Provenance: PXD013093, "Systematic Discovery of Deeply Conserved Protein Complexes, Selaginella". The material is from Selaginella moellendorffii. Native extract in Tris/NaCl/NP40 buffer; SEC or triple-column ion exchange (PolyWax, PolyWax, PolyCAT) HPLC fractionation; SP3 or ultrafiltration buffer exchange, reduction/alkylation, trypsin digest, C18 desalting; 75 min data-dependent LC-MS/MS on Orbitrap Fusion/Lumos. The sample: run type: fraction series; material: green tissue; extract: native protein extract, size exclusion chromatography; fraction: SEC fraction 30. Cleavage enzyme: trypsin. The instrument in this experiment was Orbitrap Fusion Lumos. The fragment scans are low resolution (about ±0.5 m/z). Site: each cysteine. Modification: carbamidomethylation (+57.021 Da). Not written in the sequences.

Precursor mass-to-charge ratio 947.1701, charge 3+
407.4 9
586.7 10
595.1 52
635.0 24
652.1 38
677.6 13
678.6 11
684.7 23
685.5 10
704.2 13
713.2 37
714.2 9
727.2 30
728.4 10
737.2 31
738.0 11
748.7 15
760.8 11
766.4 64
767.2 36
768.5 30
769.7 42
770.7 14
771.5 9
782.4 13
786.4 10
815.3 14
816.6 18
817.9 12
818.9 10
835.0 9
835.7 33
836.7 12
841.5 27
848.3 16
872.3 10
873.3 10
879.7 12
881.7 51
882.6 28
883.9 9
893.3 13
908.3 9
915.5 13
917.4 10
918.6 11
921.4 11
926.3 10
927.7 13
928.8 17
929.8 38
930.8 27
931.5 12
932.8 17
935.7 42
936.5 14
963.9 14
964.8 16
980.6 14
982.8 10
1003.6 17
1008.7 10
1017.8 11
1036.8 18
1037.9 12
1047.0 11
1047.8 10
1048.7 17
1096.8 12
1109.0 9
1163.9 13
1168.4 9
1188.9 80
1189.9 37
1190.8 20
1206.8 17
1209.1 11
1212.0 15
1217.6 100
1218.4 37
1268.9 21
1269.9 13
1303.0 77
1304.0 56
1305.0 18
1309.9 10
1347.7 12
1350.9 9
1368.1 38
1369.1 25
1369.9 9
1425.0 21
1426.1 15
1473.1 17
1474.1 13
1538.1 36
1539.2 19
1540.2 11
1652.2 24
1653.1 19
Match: VPAQTSAIITNDGVGINPQQSAGNVFLK
Estimated confidence: 0.99
Modified residues: none
Chemical formula: C124H203N35O41
Theoretical neutral mass: 2838.4876 Da
Mass error: +0.3 ppm
Explained intensity: 52%
Bonds covered: 16 of 27
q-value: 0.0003
Taxon: Selaginella moellendorffii
Neutral mass: 2838.488 Da
Order not fixed by the main ion series: V1-I8, P18-Q19, G23-V25, F26-L27
Fragment annotation:
407.4 y3
595.1 y11^2
652.1 y12^2
677.6 y6
684.7 b14^2
704.2 b15-H2O^2
713.2 b15^2
737.2 y14^2
748.7 y7
768.5 b8
769.7 b16^2
815.3 y16^2
835.7 y8
836.7 y8 13C
881.7 b9
882.6 b9 13C
929.8 y18^2
963.9 y9
964.8 b10-H2O
982.8 b10
1036.8 y20^2
1096.8 b11
1188.9 y11
1189.9 y11 13C
1212.0 b12
1268.9 b13
1269.9 b13 13C
1303.0 y12
1304.0 y12 13C
1347.7 b27^2
1368.1 b14
1369.1 b14 13C
1425.0 b15
1426.1 b15 13C
1473.1 y14
1474.1 y14 13C
1538.1 b16
1539.2 b16 13C
1652.2 b17
1653.1 b17 13C